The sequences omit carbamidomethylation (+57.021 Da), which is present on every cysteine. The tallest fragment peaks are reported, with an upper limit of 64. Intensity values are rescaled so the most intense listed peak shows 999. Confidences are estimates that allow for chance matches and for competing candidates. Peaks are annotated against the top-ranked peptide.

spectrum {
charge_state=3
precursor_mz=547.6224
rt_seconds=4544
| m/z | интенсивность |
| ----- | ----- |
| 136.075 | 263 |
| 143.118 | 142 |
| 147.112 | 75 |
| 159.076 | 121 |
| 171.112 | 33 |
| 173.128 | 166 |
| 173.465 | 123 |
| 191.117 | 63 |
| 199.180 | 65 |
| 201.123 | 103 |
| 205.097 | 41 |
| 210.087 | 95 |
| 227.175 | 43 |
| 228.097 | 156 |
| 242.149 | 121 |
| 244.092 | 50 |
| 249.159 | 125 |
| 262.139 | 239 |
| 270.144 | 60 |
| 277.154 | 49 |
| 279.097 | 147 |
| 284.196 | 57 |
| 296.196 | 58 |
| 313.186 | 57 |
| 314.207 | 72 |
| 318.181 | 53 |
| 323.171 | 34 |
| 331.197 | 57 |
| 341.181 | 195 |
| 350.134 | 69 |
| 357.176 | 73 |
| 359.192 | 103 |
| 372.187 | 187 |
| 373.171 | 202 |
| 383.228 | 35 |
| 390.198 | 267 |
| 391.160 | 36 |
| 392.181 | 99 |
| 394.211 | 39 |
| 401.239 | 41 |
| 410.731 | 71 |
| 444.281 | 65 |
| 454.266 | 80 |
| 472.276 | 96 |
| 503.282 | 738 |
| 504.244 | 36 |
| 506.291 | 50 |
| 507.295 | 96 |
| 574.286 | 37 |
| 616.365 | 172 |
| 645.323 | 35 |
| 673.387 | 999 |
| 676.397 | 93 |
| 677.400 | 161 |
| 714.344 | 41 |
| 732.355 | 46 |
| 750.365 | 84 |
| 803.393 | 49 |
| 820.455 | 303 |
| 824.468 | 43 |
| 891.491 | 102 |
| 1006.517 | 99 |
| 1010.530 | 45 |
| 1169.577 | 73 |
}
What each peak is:
673.387,y6
503.282,y4
820.455,y7
390.198,y3
136.075,immonium Y
262.139,y2
373.171,y3-NH3
341.181,b4-H2O
372.187,y3-H2O
616.365,y5
173.128,internal SI-CO
228.097,b3-H2O
279.097,internal YD
143.118,internal GI-CO
249.159,internal LY-CO
159.076,b2
242.149,internal IQ
201.123,internal SI
359.192,b4
891.491,y8
392.181,internal LYD
1006.517,y9
472.276,b5
750.365,b7
454.266,b5-H2O
147.112,y1
1169.577,y10
357.176,internal IQD
314.207,internal SIL
410.731,y7(2+)
350.134,internal YDA
199.180,internal IL-CO
444.281,a5
296.196,internal SIL-H2O
284.196,internal GII
331.197,a4
318.181,internal FGI
244.092,internal QD
277.154,internal LY
803.393,b8-H2O
732.355,b7-H2O
227.175,internal IL
205.097,internal FG
401.239,internal SSIL
391.160,internal DAFG
171.112,internal GI
Possible identities:
#1 ASSILYDAFGIIQDK	0.99
Modifications: none; Formula: C75H117N17O24; Calculated mass: 1639.8457 Da; Bond coverage: 12 of 14; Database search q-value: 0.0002; Neutral mass: 1639.845 Da; Stretches of unproven order: A1-S2, S3-I4

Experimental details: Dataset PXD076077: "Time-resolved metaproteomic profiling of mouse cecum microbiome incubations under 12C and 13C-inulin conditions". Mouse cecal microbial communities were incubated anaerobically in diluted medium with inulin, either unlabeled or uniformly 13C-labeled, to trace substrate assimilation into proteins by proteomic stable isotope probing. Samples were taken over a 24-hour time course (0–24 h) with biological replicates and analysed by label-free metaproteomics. The digestion used trypsin. For these measurements the instrument was Orbitrap Fusion and fragmentation was done by HCD.